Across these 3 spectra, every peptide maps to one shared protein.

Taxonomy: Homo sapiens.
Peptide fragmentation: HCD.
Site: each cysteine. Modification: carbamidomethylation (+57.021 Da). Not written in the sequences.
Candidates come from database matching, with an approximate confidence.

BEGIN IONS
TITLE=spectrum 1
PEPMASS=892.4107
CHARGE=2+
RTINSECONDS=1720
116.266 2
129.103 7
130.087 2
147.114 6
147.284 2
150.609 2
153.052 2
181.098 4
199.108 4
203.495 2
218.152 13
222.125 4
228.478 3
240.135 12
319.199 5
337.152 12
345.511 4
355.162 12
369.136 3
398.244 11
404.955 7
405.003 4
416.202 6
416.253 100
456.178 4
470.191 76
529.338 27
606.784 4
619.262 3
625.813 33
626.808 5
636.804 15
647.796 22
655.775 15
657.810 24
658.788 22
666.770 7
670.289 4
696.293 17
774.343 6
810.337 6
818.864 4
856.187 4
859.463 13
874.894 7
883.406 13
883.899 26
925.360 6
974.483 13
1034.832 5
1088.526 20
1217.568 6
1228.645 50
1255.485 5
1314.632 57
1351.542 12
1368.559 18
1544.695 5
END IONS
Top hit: (pyro)-QKDDPENDNSELPTAK
Est. probability: 99%
Identified fragments: 416.253 [y4]; 470.191 [b4]; 1314.632 [y12]; 529.338 [y5]; 883.899 [precursor-NH3²⁺]; 657.810 [y12²⁺]; 1088.526 [y10]; 1368.559 [b12]; 696.293 [b6]; 859.463 [y8]; 883.406 [precursor-H2O²⁺]; 218.152 [y2]; 974.483 [y9]; 240.135 [b2]; 1351.542 [b12-NH3]; 337.152 [b3-H2O]; 355.162 [b3]; 398.244 [y4-H2O]; 129.103 [y1-H2O]; 147.114 [y1]; 1217.568 [y11]; 810.337 [b7]; 925.360 [b8]; 319.199 [y3]; 1544.695 [y14]; 1255.485 [b11]; 199.108 [PT internal]; 456.178 [DPEN internal]; 222.125 [b2-H2O]; 181.098 [PT-H2O internal]; 130.087 [y1-NH3]

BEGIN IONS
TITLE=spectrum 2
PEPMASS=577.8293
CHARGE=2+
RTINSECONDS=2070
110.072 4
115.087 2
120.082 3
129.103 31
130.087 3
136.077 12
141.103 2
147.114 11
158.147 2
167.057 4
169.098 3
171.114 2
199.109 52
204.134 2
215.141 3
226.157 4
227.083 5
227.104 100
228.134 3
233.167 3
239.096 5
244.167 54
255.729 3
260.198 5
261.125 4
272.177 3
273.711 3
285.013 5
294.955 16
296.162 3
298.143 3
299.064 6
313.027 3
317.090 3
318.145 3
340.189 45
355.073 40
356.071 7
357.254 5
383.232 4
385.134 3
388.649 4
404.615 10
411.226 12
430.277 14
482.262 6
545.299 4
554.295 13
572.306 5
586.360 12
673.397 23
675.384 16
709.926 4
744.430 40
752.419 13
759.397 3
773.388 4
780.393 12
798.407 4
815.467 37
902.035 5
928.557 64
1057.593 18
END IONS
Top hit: PELAASGATLPK
Est. probability: 99%
Identified fragments: 227.104 [b2]; 928.557 [y10]; 244.167 [y2]; 199.109 [a2]; 340.189 [b3]; 744.430 [y8]; 815.467 [y9]; 129.103 [y1-H2O]; 673.397 [y7]; 1057.593 [y11]; 411.226 [b4]; 586.360 [y6]; 780.393 [b9-H2O]; 147.114 [y1]; 482.262 [b5]; 357.254 [y3]; 383.232 [a4]; 226.157 [y2-H2O]; 798.407 [b9]; 130.087 [y1-NH3]; 215.141 [TL internal]

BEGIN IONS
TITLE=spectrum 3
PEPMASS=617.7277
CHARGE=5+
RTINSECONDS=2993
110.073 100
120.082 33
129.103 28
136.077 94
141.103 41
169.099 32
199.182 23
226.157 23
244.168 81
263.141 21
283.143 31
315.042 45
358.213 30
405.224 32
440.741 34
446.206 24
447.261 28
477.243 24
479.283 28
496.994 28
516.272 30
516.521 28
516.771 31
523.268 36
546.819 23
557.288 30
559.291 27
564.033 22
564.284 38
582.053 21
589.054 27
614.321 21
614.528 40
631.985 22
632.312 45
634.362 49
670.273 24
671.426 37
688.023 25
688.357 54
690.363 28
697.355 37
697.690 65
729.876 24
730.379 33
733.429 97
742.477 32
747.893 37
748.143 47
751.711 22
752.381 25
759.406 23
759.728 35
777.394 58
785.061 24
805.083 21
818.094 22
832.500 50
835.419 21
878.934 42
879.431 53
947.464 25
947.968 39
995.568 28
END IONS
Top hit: PANYILHAVLVHSGDNHGGHYVVYLNPK
Est. probability: 99%
Identified fragments: 110.073 [imm(H)]; 733.429 [y6]; 136.077 [imm(Y)]; 244.168 [y2]; 697.690 [b20³⁺ iso1]; 879.431 [y16²⁺ iso1]; 832.500 [y7]; 634.362 [y5]; 878.934 [y16²⁺]; 141.103 [a2]; 614.528 [precursor-NH3⁵⁺ iso1]; 947.968 [y17²⁺ iso1]; 697.355 [b20³⁺]; 440.741 [b8²⁺]; 405.224 [b7²⁺]; 169.099 [b2]; 283.143 [b3]; 358.213 [y3]; 995.568 [y8]; 129.103 [y1-H2O]; 559.291 [b5]; 947.464 [y17²⁺]; 446.206 [b4]; 226.157 [y2-H2O]; 759.406 [y21³⁺]; 546.819 [b10²⁺]; 631.985 [y17³⁺]; 751.711 [b21³⁺]; 263.141 [YV internal]; 835.419 [y15²⁺]; 614.321 [precursor-NH3⁵⁺]; 805.083 [y22³⁺]

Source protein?
Ubiquitin carboxyl-terminal hydrolase 7 (USP7, Q93009).

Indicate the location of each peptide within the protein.
PANYILHAVLVHSGDNHGGHYVVYLNPK (445-472), PELAASGATLPK (667-678), QKDDPENDNSELPTAK (769-784).

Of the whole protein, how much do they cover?
56 of 1102 amino acid residues (5%).